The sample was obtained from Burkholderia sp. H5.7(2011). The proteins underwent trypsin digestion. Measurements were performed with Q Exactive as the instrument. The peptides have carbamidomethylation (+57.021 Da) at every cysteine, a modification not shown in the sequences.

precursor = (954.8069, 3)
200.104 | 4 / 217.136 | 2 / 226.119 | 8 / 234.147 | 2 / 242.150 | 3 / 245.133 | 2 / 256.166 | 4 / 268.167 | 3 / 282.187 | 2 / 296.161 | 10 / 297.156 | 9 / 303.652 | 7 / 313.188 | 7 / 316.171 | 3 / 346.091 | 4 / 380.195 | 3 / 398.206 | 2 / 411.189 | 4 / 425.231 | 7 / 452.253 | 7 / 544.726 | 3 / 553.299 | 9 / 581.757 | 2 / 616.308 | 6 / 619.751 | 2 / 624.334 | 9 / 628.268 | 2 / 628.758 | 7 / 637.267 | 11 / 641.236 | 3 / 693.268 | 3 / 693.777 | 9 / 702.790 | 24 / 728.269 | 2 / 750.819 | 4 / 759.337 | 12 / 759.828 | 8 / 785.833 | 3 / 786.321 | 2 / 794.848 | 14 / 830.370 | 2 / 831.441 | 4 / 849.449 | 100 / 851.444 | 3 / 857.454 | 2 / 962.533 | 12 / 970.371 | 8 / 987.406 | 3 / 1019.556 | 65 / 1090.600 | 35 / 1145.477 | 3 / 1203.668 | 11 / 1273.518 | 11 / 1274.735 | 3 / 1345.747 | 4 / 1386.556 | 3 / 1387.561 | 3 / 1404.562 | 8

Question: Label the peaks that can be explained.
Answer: {"y2 +SK": 234.147, "y4 +FA": 452.253, "y5 +T": 553.299, "y6 +A": 624.334, "y8 +PQ": 849.449, "y8++": 425.231, "y9 +L": 962.533, "y10 +G": 1019.556, "y11 +A": 1090.600, "y12 +L": 1203.668, "y13 +A": 1274.735, "y14 +A": 1345.747, "b2 +QA": 200.104, "b3 +I": 313.188, "b9": 987.406, "b11 +TG": 1145.477, "b12 +Q": 1273.518, "b13 +M": 1404.562, "y8-H2O": 831.441, "b3-NH3": 296.161, "b4-NH3": 411.189, "b6-NH3": 641.236, "b7-NH3": 728.269, "b9-NH3": 970.371, "b13-H2O": 1386.556, "b13-NH3": 1387.561, "internal ML-CO": 217.136, "internal PQ": 226.119, "internal LAG": 242.150, "internal ML": 245.133, "internal LAA": 256.166, "internal GLP": 268.167, "internal PQA": 297.156, "internal MLA": 316.171, "internal DDD": 346.091, "internal PQAT": 398.206, "internal PQATFA": 616.308}

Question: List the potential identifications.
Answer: QAIDDDSNQTGQMLAALAGLPQATFASK - 99%

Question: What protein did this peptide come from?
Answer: Electron transfer flavoprotein subunit beta (VL15_14630, A0A0J5X2M3, Burkholderia cepacia), residues 120 to 147; it is shared, with other genes numbering 38.

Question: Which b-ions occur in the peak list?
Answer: b2, b3, b9, b11, b12 and b13.

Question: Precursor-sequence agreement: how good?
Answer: Calc. m/z 954.8028, error +4.3 ppm.

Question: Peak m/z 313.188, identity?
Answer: The m/z 313.188 peak is b3, meaning the first 3 residues (QAI), charge 1+.